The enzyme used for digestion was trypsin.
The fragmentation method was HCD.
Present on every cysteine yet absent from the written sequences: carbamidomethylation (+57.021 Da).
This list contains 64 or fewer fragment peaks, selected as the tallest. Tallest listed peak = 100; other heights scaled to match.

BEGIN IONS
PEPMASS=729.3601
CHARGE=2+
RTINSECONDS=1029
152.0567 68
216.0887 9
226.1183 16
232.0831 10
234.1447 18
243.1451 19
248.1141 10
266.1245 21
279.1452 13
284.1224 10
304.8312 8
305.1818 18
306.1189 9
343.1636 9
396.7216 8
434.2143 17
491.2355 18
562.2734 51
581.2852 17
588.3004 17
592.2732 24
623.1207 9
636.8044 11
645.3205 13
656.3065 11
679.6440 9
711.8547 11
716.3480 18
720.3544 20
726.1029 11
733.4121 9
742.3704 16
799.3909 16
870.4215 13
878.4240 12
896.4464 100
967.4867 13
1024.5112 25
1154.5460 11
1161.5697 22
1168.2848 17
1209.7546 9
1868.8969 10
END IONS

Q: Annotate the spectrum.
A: 226.1183: int PQ, 234.1447: y2+, 266.1245: int QH, 279.1452: b3-H2O+, 284.1224: int PAD, 305.1818: y3+, 434.2143: b4+, 491.2355: b5+, 562.2734: b6+, 581.2852: y13++, 588.3004: y6+, 636.8044: y14-NH3++, 645.3205: y7+, 656.3065: b15++, 716.3480: b8+, 720.3544: precursor-H2O++, 742.3704: y8+, 799.3909: y9+, 870.4215: b10+, 896.4464: y10+, 1024.5112: y12+, 1161.5697: y13+

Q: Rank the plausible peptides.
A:
1) APQHGAPGPGPADASK (99%)

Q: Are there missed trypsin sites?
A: None present.

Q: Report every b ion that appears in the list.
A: b4, b5, b6, b8, b10 and b15.

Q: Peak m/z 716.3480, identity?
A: Peak at m/z 716.3480, assigned b8+: the first 8 residues (APQHGAPG), charge 1+.

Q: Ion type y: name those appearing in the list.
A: y2, y3, y6, y7, y8, y9, y10, y12 and y13.